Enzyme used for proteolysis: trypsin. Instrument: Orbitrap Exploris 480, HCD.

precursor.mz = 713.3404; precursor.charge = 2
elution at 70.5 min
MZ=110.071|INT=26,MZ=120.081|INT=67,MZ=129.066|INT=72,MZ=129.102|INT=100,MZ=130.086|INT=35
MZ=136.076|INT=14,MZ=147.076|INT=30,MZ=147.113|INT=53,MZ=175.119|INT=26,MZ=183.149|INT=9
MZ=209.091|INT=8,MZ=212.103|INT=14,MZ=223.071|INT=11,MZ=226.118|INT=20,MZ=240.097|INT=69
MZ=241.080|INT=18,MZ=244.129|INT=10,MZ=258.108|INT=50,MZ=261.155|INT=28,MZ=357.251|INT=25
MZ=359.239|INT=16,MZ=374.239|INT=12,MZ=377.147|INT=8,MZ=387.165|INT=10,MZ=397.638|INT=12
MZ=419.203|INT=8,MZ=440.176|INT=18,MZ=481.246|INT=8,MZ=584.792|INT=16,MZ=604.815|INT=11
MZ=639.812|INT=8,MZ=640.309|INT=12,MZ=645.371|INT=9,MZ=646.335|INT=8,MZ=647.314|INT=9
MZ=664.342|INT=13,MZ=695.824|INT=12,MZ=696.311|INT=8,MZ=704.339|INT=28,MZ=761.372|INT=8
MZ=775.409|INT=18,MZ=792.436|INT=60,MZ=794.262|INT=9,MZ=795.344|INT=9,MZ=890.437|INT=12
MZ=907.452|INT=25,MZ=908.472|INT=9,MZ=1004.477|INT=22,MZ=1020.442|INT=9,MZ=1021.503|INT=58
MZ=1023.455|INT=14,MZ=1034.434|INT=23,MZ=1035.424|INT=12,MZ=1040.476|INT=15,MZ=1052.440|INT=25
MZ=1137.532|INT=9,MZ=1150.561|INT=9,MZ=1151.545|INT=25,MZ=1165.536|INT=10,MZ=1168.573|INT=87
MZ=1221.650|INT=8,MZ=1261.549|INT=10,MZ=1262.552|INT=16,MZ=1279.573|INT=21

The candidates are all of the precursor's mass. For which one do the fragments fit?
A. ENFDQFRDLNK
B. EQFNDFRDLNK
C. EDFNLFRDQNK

Option B.

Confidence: firm, 99%
Annotation: {"y1": 147.113, "y2": 261.155, "y3": 374.239, "y5": 645.371, "y6": 792.436, "y8": 1021.503, "y9": 1168.573, "y9(2+)": 584.792, "b2": 258.108, "b8": 1052.440, "b9": 1165.536, "b10": 1279.573, "y1-H2O": 129.102, "y1-NH3": 130.086, "y2-NH3": 244.129, "y6-NH3": 775.409, "y7-NH3": 890.437, "y8-NH3": 1004.477, "y9-H2O": 1150.561, "y9-NH3": 1151.545, "y10-H2O(2+)": 639.812, "y10-NH3(2+)": 640.309, "b2-H2O": 240.097, "b2-NH3": 241.080, "b3-H2O": 387.165, "b8-H2O": 1034.434, "b8-NH3": 1035.424, "b10-H2O": 1261.549, "b10-NH3": 1262.552, "a9": 1137.532, "p-H2O(2+)": 704.339, "int FND": 377.147, "int DFR": 419.203, "F immonium": 120.081}